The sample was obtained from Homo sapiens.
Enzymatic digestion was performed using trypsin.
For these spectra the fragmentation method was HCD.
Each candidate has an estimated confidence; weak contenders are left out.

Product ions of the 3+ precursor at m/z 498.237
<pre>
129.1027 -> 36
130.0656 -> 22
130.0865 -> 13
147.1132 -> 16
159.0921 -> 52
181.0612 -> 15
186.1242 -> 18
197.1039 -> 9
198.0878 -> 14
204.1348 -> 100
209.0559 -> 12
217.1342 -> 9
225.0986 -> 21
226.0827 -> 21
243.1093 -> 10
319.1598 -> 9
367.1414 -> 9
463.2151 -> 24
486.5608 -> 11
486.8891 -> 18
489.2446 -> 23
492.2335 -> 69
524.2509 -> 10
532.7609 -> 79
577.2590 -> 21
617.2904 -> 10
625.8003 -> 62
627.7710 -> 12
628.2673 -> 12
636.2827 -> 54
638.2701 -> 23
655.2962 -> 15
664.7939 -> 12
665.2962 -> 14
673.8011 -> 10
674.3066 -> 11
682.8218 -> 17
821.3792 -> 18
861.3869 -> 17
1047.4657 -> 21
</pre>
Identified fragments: 147.1132 y1; 204.1348 y2; 319.1598 y3; 463.2151 y5; 577.2590 y6; 821.3792 y8; 489.2446 y9++; 532.7609 y10++; 625.8003 y11++; 682.8218 y12++; 243.1093 b2; 673.8011 b12++; 129.1027 y1-H2O; 130.0865 y1-NH3; 186.1242 y2-H2O; 524.2509 y10-NH3++; 617.2904 y11-NH3++; 674.3066 y12-NH3++; 225.0986 b2-H2O; 226.0827 b2-NH3; 655.2962 b5-NH3; 636.2827 b11-H2O++; 664.7939 b12-H2O++; 492.2335 precursor-H2O+++; 159.0921 immonium W; 665.2962 b12-H2O++ isotope
Matches:
#1 QNWSRPFNGSDGK | very high, 99%
Calculated monoisotopic mass: 1491.6855 Da | Bonds covered: 10 of 12 | Protein match: D(2) dopamine receptor (DRD2, P14416) | Measured neutral mass: 1491.689 Da | Order not fixed by the main ion series: P6-F7, G9-S10